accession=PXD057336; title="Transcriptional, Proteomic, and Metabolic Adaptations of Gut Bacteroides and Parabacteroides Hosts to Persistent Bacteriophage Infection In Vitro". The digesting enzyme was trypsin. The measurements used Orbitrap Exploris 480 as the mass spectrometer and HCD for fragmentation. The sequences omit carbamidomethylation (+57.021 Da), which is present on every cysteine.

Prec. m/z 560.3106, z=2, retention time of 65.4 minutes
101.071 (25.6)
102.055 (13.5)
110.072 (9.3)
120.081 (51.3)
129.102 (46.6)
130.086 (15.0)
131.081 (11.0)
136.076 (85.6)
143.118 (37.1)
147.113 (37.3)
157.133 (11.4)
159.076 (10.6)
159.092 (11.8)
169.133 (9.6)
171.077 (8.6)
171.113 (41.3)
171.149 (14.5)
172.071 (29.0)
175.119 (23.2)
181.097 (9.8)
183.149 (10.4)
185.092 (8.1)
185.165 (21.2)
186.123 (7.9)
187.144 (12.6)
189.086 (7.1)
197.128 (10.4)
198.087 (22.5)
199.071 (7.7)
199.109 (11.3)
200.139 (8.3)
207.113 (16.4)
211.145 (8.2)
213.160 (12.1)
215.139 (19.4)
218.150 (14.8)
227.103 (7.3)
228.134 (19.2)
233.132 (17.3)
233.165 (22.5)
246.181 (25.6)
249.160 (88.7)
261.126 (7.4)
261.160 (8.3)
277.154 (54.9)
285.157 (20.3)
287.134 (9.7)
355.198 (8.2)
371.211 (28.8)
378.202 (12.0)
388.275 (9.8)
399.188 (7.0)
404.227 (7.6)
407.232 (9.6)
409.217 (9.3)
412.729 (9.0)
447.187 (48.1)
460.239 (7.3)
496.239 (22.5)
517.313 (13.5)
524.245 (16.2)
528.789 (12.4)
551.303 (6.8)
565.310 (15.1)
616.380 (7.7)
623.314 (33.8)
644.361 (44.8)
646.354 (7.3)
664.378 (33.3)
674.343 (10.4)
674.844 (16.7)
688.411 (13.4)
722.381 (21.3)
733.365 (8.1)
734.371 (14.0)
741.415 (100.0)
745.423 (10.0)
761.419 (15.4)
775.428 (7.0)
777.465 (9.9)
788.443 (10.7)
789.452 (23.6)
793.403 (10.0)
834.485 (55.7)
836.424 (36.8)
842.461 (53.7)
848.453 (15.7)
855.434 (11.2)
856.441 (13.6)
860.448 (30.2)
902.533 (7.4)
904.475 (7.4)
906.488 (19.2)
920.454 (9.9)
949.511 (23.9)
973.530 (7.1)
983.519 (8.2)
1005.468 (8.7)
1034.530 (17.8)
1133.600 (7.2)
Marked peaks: 175.119: y1, 409.217: y3, 524.245: y4, 623.314: y5, 722.381: y6, 836.424: y7, 949.511: y8, 171.113: b2, 143.118: a2, 551.303: prec-H2O++, 136.076: imm Y
Candidates, best first: {"AVLNVVDAYR": "98%"}
PTMs: none
Chemical formula: C50H82N14O15
Intensity explained: 17%
Cleavages seen: 7 of 9
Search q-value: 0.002
Measured neutral mass: 1118.607 Da
Residues the ladder does not order: A1-V2, A8-Y9
Likely co-fragmented peptide: IFSAQVWSPEKPYK/3 at m/z 560.63, with 147.113: y1, 261.160: b2, 407.232: y3, 646.354: b6, 761.419: y6, 848.453: y7, 1034.530: y8, 1133.600: y9